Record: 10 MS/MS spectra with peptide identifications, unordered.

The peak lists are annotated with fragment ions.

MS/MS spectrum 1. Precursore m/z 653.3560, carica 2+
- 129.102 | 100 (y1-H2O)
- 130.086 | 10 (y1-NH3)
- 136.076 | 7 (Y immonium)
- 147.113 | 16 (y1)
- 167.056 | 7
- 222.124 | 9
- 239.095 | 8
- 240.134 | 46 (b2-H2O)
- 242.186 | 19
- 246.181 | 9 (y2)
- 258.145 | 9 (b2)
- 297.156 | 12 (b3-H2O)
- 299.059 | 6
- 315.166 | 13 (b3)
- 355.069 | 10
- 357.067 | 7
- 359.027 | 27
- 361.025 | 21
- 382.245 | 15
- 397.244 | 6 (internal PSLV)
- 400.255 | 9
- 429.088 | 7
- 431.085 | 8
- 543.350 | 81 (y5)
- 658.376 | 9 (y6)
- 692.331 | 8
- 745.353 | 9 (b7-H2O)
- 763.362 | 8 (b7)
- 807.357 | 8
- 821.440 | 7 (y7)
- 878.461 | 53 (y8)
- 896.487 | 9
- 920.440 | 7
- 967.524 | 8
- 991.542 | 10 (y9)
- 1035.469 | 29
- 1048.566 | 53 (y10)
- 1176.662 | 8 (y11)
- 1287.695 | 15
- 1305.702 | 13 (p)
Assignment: EKGIGYDPSLVK
Estimated confidence: 0.99
Other candidates: none
PTMs: none; Elemental formula: C59H96N14O19; Precursor mass error: -0.1 ppm; Explained intensity: 67%; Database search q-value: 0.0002

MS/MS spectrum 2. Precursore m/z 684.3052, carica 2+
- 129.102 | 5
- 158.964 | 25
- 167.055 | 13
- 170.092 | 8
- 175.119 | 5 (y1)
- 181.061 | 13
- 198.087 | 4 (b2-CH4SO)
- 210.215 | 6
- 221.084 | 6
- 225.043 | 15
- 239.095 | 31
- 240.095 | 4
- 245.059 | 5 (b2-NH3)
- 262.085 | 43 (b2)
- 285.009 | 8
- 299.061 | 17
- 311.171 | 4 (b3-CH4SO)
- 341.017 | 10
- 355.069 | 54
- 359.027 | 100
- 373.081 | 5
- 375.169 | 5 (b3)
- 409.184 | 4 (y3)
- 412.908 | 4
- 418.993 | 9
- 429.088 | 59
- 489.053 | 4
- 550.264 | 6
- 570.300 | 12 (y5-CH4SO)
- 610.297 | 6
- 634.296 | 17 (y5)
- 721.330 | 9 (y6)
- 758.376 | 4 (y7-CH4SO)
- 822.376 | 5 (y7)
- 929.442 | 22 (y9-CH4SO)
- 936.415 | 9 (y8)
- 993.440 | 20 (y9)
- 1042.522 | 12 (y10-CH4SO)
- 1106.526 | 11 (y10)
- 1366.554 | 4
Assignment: NM(ox)LGNTSPQSM(ox)R
Estimated confidence: 0.99
Other candidates: none
PTMs: oxidation on M2 and oxidation on M11; Elemental formula: C52H90N18O21S2; Precursor mass error: -0.8 ppm; Explained intensity: 31%; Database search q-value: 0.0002

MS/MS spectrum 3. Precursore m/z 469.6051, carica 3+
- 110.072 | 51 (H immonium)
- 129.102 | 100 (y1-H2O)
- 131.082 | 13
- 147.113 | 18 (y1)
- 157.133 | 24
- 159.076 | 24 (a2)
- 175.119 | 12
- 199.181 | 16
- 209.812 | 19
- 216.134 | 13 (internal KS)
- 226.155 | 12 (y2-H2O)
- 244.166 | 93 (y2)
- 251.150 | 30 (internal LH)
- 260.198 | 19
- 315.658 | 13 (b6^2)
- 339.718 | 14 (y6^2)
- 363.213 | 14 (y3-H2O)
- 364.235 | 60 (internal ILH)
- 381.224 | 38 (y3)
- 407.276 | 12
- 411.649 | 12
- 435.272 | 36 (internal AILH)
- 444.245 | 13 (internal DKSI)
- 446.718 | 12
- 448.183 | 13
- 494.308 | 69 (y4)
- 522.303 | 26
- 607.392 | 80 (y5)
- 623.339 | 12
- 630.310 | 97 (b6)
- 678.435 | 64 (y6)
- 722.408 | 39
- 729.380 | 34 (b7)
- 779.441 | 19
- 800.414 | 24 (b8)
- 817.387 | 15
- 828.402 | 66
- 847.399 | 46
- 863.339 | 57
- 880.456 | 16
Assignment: ADKSIDVAILHPK
Estimated confidence: 0.99
Other candidates: none
PTMs: none; Elemental formula: C63H107N17O19; Precursor mass error: +0.4 ppm; Explained intensity: 67%; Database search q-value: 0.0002

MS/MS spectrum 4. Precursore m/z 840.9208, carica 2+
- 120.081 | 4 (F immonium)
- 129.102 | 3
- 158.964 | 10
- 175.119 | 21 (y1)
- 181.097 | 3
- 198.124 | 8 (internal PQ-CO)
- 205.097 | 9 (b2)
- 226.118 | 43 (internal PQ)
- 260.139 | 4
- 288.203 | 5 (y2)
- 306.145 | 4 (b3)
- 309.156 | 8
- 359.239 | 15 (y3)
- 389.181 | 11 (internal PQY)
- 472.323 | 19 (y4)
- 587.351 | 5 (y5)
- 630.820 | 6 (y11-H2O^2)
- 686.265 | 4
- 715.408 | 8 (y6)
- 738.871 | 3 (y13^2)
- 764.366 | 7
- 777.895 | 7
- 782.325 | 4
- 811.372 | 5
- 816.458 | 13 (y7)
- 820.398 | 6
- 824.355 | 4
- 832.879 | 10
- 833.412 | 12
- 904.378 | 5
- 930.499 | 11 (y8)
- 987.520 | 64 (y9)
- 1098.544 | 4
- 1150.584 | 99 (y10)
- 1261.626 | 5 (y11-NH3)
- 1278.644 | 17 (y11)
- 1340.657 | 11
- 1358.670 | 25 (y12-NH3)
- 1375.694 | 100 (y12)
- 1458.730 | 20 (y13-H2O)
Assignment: FGTPQYGNTQDIALR
Estimated confidence: 0.99
Other candidates: none
PTMs: none; Elemental formula: C74H113N21O24; Precursor mass error: +0.2 ppm; Explained intensity: 83%; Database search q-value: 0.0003

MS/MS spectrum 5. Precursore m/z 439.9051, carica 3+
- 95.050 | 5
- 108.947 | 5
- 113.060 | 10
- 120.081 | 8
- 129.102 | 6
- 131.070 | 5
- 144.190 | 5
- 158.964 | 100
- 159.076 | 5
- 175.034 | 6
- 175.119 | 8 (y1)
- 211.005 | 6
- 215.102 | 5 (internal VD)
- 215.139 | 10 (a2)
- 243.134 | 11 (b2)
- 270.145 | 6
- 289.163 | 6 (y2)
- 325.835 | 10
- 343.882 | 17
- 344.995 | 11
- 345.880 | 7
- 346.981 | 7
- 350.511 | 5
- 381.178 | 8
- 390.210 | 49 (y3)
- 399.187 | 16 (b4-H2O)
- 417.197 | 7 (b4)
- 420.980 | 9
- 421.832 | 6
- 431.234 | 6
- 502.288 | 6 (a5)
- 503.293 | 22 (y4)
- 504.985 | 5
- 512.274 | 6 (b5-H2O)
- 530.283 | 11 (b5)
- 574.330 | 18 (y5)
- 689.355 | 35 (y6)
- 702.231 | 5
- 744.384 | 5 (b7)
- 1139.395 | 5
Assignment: LESSIVDALTNR
Estimated confidence: 0.99
Other candidates: none
PTMs: none; Elemental formula: C55H96N16O21; Precursor mass error: -0.1 ppm; Explained intensity: 45%; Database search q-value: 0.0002

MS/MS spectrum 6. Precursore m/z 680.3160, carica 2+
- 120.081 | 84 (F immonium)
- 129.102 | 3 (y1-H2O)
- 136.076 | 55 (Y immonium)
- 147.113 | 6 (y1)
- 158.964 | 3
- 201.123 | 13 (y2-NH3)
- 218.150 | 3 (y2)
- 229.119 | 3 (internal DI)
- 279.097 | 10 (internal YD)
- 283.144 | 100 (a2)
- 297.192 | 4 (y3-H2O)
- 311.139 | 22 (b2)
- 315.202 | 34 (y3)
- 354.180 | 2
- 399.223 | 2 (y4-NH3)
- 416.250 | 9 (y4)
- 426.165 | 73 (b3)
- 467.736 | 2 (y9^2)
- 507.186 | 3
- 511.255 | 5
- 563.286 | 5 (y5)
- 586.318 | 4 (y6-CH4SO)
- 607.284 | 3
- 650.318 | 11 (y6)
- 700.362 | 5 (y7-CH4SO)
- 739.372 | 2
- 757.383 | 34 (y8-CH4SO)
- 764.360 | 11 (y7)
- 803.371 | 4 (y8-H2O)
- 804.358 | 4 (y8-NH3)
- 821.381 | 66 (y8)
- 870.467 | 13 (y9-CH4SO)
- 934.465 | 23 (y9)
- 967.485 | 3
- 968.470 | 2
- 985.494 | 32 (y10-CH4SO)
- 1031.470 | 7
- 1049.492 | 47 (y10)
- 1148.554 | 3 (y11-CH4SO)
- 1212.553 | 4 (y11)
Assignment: FYDIGNSM(ox)TPAK
Estimated confidence: 0.99
Other candidates: none
PTMs: oxidation on M8; Elemental formula: C60H90N14O20S; Precursor mass error: -0.2 ppm; Explained intensity: 96%; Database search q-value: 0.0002

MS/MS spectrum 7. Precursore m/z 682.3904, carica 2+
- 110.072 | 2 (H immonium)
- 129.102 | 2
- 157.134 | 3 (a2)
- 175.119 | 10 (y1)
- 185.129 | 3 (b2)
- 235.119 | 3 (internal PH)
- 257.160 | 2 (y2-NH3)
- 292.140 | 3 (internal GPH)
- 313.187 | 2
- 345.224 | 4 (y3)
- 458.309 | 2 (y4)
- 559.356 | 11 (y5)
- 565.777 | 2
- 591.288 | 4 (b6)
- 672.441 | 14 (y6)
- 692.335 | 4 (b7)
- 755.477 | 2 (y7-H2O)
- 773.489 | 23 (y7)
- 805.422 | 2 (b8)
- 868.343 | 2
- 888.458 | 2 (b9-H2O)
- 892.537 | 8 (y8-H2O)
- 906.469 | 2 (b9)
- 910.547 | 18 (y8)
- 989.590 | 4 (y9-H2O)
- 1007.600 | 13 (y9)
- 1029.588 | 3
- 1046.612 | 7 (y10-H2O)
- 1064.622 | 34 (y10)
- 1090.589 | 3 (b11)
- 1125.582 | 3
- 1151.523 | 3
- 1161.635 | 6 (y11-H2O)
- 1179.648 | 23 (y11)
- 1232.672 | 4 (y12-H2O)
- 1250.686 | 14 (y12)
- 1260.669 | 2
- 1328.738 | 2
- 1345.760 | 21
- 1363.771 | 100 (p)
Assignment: LADGPHTITIAVR
Estimated confidence: 0.99
Other candidates: none
PTMs: none; Elemental formula: C60H102N18O18; Precursor mass error: +3.1 ppm; Explained intensity: 89%; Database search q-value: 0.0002

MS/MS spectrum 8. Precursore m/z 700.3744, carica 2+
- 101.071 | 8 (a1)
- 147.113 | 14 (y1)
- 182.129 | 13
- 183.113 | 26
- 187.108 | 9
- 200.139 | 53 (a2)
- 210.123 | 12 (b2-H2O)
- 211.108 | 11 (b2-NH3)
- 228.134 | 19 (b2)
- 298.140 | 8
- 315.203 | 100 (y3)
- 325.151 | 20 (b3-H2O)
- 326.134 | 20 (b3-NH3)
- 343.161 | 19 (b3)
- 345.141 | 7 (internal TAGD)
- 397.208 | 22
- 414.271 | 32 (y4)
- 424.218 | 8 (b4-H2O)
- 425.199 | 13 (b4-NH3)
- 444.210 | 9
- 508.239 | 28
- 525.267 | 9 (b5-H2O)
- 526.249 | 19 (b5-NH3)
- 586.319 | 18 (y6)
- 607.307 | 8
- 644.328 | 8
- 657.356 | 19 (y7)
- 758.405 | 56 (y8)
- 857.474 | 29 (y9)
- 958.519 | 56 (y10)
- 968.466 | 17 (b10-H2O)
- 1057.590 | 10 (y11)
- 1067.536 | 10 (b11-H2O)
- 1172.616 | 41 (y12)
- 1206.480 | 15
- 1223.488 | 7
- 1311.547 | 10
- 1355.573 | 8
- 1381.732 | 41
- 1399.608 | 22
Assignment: QVDVTVTAGDVPAK
Estimated confidence: 0.99
Other candidates: none
PTMs: none; Elemental formula: C60H102N16O22; Precursor mass error: -0.9 ppm; Explained intensity: 73%; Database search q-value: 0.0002

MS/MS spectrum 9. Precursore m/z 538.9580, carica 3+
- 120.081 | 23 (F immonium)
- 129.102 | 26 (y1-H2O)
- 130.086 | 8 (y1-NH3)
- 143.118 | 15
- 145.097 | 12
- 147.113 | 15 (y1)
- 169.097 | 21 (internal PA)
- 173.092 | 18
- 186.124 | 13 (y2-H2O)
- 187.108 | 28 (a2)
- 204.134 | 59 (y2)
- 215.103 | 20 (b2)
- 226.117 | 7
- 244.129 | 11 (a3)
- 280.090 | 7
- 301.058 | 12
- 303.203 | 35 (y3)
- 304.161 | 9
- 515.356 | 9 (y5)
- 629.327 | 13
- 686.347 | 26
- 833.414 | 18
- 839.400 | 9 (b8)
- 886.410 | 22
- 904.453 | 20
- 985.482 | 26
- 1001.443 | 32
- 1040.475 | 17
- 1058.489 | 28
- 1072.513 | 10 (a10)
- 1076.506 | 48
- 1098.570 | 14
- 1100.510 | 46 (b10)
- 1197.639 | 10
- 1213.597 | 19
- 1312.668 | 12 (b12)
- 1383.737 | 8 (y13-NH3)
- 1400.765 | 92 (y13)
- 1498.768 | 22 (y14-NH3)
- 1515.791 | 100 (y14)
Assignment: VDGERPANFNVLVGK
Estimated confidence: 0.99
Other candidates: none
PTMs: none; Elemental formula: C71H115N21O22; Precursor mass error: -0.2 ppm; Explained intensity: 60%; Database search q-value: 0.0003

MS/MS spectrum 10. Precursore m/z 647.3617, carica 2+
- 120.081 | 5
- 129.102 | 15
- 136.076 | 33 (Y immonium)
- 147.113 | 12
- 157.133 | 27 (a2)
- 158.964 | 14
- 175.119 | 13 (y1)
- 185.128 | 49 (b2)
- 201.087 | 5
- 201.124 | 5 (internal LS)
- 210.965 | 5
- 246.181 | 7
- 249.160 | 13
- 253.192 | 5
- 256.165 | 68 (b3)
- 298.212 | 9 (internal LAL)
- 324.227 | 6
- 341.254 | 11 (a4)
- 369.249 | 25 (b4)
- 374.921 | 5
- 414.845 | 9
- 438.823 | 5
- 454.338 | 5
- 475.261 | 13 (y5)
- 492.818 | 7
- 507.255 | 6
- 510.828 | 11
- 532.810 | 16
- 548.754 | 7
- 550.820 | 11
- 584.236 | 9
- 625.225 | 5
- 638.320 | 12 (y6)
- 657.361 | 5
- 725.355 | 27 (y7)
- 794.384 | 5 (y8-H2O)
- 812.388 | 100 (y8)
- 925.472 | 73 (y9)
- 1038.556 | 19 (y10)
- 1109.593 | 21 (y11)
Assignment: ALALLSSYGGSVR
Estimated confidence: 0.99
Other candidates: none
PTMs: none; Elemental formula: C57H96N16O18; Precursor mass error: -0.0 ppm; Explained intensity: 73%; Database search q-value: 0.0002

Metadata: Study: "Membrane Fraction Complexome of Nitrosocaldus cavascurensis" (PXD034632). The sample is from Candidatus Nitrosocaldus cavascurensis. Protease: trypsin. The peptides were measured on Q Exactive HF. Fragment m/z values are singly charged equivalents where a charge could be assigned, and as recorded otherwise.